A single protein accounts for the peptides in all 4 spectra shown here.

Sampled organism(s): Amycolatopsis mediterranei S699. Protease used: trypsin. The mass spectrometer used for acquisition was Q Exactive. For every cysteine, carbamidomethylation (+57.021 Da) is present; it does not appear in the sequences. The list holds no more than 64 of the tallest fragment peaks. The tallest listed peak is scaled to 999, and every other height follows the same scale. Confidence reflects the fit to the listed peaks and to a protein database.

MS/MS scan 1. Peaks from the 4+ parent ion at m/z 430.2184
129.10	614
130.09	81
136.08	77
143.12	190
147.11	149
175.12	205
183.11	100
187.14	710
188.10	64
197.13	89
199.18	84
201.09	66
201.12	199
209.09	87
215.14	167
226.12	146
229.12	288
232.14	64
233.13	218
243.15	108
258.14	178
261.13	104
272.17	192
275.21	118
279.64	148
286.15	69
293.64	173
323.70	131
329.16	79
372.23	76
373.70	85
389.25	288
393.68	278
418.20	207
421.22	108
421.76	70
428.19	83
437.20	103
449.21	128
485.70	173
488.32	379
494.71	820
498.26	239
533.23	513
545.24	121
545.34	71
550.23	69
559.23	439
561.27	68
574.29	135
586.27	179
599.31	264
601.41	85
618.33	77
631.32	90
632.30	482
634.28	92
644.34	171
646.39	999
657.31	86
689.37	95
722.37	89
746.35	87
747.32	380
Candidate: REYHAESDELVNKK
Estimated confidence: 0.99
Explained peaks:
147.11 y1 +K
275.21 y2 +K
389.25 y3 +N
488.32 y4 +V
601.41 y5 +L
286.15 b2 +RE
449.21 b3 +Y
586.27 b4 +H
293.64 b4^2
657.31 b5 +A
329.16 b5^2
393.68 b6^2 +E
437.20 b7^2 +S
494.71 b8^2 +D
559.23 b9^2 +E
129.10 y1-H2O
130.09 y1-NH3
372.23 y3-NH3
428.19 b7-H2O^2
485.70 b8-H2O^2
550.23 b9-H2O^2
421.22 a3
136.08 imm. Y

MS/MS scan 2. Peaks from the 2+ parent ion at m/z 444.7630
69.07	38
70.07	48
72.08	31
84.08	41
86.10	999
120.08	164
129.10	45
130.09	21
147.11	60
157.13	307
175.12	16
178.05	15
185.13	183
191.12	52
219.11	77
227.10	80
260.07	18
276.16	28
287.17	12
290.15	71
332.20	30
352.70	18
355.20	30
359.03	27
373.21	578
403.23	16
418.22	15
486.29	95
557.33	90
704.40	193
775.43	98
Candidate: IAFALPEK
Estimated confidence: 0.99
Explained peaks:
147.11 y1 +K
276.16 y2 +E
373.21 y3 +P
486.29 y4 +L
557.33 y5 +A
704.40 y6 +F
352.70 y6^2
775.43 y7 +A
185.13 b2 +IA
332.20 b3 +F
403.23 b4 +A
129.10 y1-H2O
130.09 y1-NH3
355.20 y3-H2O
157.13 a2
191.12 int AF-CO
219.11 int AF
227.10 int PE
290.15 int AFA
70.07 imm. P
84.08 imm. K-NH3
86.10 imm. L/I
120.08 imm. F

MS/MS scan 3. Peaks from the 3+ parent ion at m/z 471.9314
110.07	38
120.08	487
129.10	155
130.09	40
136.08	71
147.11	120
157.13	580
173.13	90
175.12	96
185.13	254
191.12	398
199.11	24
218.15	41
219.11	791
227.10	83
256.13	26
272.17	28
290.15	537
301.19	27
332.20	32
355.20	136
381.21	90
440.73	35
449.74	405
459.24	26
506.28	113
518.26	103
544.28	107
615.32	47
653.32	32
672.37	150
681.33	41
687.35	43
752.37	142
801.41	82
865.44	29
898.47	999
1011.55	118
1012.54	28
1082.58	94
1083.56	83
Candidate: IAFALPEKYYAK
Estimated confidence: 0.99
Explained peaks:
147.11 y1 +K
218.15 y2 +A
381.21 y3 +Y
544.28 y4 +Y
672.37 y5 +K
801.41 y6 +E
898.47 y7 +P
449.74 y7^2
1011.55 y8 +L
506.28 y8^2
1082.58 y9 +A
615.32 y10^2 +F
185.13 b2 +IA
332.20 b3 +F
129.10 y1-H2O
130.09 y1-NH3
440.73 y7-H2O^2
157.13 a2
191.12 int AF-CO
199.11 int PE-CO
219.11 int AF
227.10 int PE
290.15 int AFA
355.20 int PEK
518.26 int PEKY
681.33 int PEKYY
752.37 int PEKYYA
120.08 imm. F
136.08 imm. Y

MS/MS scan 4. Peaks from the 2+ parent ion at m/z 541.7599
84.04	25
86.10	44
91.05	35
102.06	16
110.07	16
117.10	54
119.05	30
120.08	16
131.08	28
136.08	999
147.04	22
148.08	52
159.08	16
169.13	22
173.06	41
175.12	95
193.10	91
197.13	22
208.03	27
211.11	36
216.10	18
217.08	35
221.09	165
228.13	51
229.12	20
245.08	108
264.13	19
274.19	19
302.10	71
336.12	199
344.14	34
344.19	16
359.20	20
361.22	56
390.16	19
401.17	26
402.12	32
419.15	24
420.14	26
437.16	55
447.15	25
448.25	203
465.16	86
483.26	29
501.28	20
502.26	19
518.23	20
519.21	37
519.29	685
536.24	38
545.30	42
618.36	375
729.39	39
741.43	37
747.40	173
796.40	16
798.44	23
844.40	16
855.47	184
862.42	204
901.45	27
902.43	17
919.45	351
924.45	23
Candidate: YGDEVASSVR
Estimated confidence: 0.99
Explained peaks:
175.12 y1 +R
274.19 y2 +V
361.22 y3 +S
448.25 y4 +S
519.29 y5 +A
618.36 y6 +V
747.40 y7 +E
862.42 y8 +D
919.45 y9 +G
221.09 b2 +YG
336.12 b3 +D
465.16 b4 +E
344.19 y3-NH3
501.28 y5-H2O
502.26 y5-NH3
729.39 y7-H2O
447.15 b4-H2O
193.10 a2
437.16 a4
131.08 int AS-CO
159.08 int AS
173.06 int GD
211.11 int EV-H2O
217.08 int DE-CO
229.12 int EV
245.08 int DE
302.10 int GDE
344.14 int DEV
401.17 int GDEV
84.04 imm. E-H2O
102.06 imm. E
136.08 imm. Y

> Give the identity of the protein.
Triosephosphate isomerase (tpiA, A0A9R0U818).

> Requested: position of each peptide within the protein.
IAFALPEK (27-34), IAFALPEKYYAK (27-38), REYHAESDELVNKK (104-117), YGDEVASSVR (203-212).

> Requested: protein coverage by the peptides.
The peptides include 36 of the 261 residues of the protein (14%).